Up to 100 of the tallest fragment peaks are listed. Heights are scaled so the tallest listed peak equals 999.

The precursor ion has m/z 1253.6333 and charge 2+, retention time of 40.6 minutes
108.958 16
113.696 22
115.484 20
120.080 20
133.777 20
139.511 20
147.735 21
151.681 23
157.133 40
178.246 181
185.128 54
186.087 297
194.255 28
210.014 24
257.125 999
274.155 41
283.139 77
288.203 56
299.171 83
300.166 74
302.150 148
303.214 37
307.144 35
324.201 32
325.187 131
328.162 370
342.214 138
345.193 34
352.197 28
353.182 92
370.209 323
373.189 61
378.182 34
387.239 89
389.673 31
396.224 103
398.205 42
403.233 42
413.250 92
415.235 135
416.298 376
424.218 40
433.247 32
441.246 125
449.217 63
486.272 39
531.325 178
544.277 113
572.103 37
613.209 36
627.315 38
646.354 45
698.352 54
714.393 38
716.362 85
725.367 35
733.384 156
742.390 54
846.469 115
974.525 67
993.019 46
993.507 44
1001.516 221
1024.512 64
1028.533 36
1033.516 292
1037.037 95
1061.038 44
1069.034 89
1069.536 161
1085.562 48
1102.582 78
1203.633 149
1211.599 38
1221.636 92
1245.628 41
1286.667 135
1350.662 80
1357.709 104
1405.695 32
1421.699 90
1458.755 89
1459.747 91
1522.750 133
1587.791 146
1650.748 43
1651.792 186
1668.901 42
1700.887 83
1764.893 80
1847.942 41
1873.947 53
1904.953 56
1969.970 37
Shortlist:
  ANAIAPGFIETAM(ox)TQQLSDDIRK, confident
Mods: oxidation on M13; Precursor error: -0.5 ppm; Explained intensity: 73%; Bond coverage: 18 of 22; Protein match: 3-oxoacyl-[acyl-carrier-protein] reductase (fabG, A0A0H5BA35); Precursor neutral mass: 2505.252 Da
Fragment annotation: 303.214 [y2], 416.298 [y3], 531.325 [y4], 646.354 [y5], 733.384 [y6], 846.469 [y7], 974.525 [y8], 1102.582 [y9], 1203.633 [y10], 1350.662 [y11], 1421.699 [y12], 1522.750 [y13], 1651.792 [y14], 1764.893 [y15], 1033.516 [y18²⁺], 1069.034 [y19²⁺], 186.087 [b2], 257.125 [b3], 370.209 [b4], 441.246 [b5], 742.390 [b8], 1085.562 [b11], 716.362 [y6-NH3], 1286.667 [y11-CH4SO], 1357.709 [y12-CH4SO], 1458.755 [y13-CH4SO], 1587.791 [y14-CH4SO], 1700.887 [y15-CH4SO], 1847.942 [y16-CH4SO], 1001.516 [y18-CH4SO²⁺], 1024.512 [y18-H2O²⁺], 1037.037 [y19-CH4SO²⁺], 352.197 [b4-H2O], 353.182 [b4-NH3], 424.218 [b5-NH3], 725.367 [b8-NH3], 342.214 [a4], 413.250 [a5], 714.393 [a8], 1221.636 [parent-CH4SO²⁺], 157.133 [int. AI-CO], 185.128 [int. AI], 299.171 [int. NAI], 302.150 [int. PGF], 373.189 [int. APGF], 415.235 [int. PGFI], 544.277 [int. PGFIE], 120.080 [Imm-F], 1069.536 [y19²⁺ iso1], 1459.747 [y13-CH4SO iso1]

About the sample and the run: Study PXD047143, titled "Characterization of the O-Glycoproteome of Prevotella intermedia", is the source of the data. Source organism: Prevotella intermedia ATCC 25611 = DSM 20706. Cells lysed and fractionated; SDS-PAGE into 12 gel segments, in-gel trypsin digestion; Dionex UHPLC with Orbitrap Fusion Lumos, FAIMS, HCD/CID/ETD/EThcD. Protein digestion was performed with trypsin. Data acquired on Orbitrap Fusion Lumos.